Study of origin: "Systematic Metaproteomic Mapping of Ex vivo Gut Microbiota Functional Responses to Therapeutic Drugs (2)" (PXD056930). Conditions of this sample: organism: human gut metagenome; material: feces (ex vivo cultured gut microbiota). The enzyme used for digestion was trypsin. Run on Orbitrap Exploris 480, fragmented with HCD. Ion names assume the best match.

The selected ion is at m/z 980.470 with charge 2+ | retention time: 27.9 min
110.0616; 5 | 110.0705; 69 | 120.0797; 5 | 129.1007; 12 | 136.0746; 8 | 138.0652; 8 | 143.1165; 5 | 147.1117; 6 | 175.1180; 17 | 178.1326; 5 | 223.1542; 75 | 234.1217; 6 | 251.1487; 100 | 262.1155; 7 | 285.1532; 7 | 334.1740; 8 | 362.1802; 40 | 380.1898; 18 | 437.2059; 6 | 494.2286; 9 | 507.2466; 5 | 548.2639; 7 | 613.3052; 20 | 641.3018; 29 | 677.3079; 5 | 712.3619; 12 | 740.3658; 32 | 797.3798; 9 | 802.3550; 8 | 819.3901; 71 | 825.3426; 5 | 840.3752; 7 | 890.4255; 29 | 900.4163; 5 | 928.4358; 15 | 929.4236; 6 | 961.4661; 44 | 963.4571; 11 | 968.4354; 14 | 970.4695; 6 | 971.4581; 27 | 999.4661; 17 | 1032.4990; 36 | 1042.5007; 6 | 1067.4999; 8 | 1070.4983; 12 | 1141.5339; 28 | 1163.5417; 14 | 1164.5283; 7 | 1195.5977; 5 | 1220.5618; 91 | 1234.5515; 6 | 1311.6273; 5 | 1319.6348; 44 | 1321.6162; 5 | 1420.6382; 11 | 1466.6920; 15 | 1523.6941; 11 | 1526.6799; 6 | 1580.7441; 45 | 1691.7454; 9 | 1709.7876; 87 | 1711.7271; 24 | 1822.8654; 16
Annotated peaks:
110.0705 → imm H
120.0797 → imm F
175.1180 → y1
223.1542 → a2
251.1487 → b2
262.1155 → GGF internal
362.1802 → b3-H2O
380.1898 → b3
437.2059 → b4
494.2286 → b5
507.2466 → y5
613.3052 → a6
641.3018 → b6
740.3658 → b7
797.3798 → b8
802.3550 → y9-NH3
819.3901 → y9
890.4255 → y10
928.4358 → b9
961.4661 → y11
971.4581 → prec-H2O++
999.4661 → b10
1032.4990 → y12
1042.5007 → a11
1070.4983 → b11
1141.5339 → b12
1163.5417 → y13
1220.5618 → y14
1319.6348 → y15
1466.6920 → y16
1523.6941 → y17
1580.7441 → y18
1691.7454 → y19-H2O
1709.7876 → y19
1822.8654 → y20
Proposed peptides:
  HLEGGFVGMAAAPSGASTGSR, almost certain, 99%
Calculated mass: 1958.9269 Da | Share of listed intensity explained: 82% | Cleavages seen: 14 of 20 | Cleavage: one end was not made by the enzyme